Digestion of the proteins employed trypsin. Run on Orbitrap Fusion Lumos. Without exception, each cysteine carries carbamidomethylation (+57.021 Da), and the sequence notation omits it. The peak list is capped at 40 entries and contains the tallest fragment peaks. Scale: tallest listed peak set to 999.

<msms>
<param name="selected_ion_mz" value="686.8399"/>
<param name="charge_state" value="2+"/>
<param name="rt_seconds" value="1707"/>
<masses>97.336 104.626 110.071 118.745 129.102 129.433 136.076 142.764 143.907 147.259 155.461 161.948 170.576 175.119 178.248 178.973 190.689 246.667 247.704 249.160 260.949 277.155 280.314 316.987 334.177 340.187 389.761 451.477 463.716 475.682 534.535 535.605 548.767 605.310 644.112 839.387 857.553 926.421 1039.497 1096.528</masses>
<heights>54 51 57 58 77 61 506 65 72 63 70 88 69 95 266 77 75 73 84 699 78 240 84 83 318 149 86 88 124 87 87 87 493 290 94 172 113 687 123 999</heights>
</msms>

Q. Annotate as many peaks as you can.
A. y1 = 175.119, y6 = 839.387, y7 = 926.421, y7(2+) = 463.716, y8 = 1039.497, y9 = 1096.528, y9(2+) = 548.767, y10(2+) = 605.310, b2 = 277.155, b3 = 334.177, a2 = 249.160, Y immonium = 136.076

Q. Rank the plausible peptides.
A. YLGLSDEEKYR
ID confidence: 0.99

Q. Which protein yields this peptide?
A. Thioredoxin reductase (trxB, A0A0T7AQ09), residues 117 to 127; number of other genes with the same peptide: 1.

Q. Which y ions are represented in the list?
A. y1, y6, y7, y8, y9 and y10.